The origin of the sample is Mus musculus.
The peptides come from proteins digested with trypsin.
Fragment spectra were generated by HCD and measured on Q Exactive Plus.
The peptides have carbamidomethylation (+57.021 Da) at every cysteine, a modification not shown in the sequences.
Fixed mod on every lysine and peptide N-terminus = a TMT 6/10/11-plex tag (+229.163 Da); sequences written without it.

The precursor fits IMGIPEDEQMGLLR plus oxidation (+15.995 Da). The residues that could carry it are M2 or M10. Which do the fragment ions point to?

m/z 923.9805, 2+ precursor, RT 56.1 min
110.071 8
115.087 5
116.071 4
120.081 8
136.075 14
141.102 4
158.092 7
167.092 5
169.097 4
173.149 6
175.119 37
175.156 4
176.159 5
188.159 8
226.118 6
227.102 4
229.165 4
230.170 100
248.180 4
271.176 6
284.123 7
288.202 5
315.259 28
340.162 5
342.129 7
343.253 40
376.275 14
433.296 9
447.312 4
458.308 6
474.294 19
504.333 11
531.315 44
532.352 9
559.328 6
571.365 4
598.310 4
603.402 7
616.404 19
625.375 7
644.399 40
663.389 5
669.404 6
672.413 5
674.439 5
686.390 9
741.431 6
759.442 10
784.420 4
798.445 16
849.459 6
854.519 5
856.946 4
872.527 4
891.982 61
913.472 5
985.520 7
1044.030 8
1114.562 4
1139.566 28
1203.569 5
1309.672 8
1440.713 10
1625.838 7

ion(s): b2 at 474.294, b3 at 531.315 and b4 at 644.399 | fits: M10 | does not fit: M2. IMGIPEDEQM(ox)GLLR, with M10 as the site.

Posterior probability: 0.99
Fragment ions: y1-NH3 (158.092), y1 (175.119), cleaved tag (230.170), y2-NH3 (271.176), y2 (288.202), a1 (315.259), int PED (342.129), b1 (343.253), y4 (458.308), b2 (474.294), b3 (531.315), a4 (616.404), b4 (644.399), y6-CH4SO (669.404), y7-CH4SO (798.445), parent-CH4SO 2+ (891.982), y8-CH4SO (913.472), b7 (985.520), b8 (1114.562), y10-CH4SO (1139.566), y10 (1203.569), y12-CH4SO (1309.672), y13-CH4SO (1440.713)